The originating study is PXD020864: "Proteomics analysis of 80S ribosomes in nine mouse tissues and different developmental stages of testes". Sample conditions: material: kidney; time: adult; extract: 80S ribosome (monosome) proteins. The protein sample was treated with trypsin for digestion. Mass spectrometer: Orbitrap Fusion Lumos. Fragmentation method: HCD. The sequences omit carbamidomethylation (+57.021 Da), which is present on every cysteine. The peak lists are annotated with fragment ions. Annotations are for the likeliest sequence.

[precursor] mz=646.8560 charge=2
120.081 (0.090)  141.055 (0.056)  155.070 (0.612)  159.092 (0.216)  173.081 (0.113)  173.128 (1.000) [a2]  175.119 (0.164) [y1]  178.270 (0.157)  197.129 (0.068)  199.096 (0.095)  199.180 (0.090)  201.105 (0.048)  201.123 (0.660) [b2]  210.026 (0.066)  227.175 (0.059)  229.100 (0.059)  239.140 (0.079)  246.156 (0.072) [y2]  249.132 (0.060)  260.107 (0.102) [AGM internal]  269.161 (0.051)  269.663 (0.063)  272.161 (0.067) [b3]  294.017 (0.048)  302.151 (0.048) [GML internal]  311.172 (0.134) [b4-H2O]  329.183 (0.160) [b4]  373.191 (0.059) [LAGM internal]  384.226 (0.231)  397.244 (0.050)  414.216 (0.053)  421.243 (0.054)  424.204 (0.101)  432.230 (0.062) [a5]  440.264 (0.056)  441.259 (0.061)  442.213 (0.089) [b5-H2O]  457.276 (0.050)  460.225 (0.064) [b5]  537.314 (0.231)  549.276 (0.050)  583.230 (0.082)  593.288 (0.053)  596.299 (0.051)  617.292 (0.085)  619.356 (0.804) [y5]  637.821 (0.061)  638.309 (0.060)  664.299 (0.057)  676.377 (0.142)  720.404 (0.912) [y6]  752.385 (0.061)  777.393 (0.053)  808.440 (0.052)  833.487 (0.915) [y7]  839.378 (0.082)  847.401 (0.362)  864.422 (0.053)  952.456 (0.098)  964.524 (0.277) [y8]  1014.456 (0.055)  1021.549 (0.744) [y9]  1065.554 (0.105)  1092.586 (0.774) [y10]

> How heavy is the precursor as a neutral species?
Evaluating 2 × (m/z − 1.00728) gives 1291.697 Da.

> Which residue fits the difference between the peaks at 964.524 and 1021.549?
The residue matching the gap of 57.025 is glycine (G), residue mass 57.021.

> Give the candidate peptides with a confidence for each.
SLAGMLTPYIAR - high, 99%

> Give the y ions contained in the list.
y1, y2, y5, y6, y7, y8, y9 and y10.

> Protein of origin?
DnaJ heat shock protein family (Hsp40) member C13 (Dnajc13, D4AFX7), residues 1613 to 1624.